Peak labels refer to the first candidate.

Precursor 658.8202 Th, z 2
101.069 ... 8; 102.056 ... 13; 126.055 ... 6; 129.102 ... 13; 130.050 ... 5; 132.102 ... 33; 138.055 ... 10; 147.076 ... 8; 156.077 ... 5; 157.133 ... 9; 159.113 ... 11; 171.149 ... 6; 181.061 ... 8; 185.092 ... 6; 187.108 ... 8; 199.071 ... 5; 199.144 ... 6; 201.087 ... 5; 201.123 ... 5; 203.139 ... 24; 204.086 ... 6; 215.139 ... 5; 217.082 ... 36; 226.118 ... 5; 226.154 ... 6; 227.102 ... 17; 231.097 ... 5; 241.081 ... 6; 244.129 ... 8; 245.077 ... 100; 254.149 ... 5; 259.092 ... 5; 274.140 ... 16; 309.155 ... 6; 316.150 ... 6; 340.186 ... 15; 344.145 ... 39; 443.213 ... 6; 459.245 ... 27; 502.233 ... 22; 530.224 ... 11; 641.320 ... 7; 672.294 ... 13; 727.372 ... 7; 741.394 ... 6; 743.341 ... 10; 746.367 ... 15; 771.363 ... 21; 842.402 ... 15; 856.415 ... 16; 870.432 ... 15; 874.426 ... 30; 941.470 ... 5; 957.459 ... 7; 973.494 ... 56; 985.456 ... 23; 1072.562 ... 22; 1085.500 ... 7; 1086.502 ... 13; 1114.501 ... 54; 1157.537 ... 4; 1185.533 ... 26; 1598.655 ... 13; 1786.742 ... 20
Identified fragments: y1 +I = 132.102 | y2 +A = 203.139 | y6 = 746.367 | y7 +Q = 874.426 | y8 +V = 973.494 | y9 +V = 1072.562 | b2 +DE = 245.077 | b3 +V = 344.145 | b4 +V = 443.213 | b6 +QR = 727.372 | b7 +E = 856.415 | b8 +E = 985.456 | b9 +E = 1114.501 | b10 +A = 1185.533 | a2 = 217.082 | a3 = 316.150 | a8 = 957.459 | a9 = 1086.502 | a10 = 1157.537 | internal VV-CO = 171.149 | internal VV = 199.144 | internal EA = 201.087 | internal EE-CO = 231.097 | internal EE-H2O = 241.081 | internal EE = 259.092 | immonium Q = 101.069 | immonium E = 102.056
Best hit: DEVVQREEEAI
Match probability: 99%
Elemental formula: C54H89N15O23
Calculated monoisotopic mass: 1315.6256 Da
Precursor error: +0.2 ppm
Explained intensity: 60%
Cleavages seen: 9 of 10
From protein: Endoplasmin (Hsp90b1, P08113)
Residues: 46-56
Protein's organism: Mus musculus
Measured neutral mass: 1315.626 Da
Order not shown by the fragments: D1-E2

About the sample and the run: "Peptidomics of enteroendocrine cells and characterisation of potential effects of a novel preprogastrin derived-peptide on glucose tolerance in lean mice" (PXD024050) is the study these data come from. Biological source: Mus musculus. Digestion: none; peptides measured without protease treatment. The instrument was Q Exactive.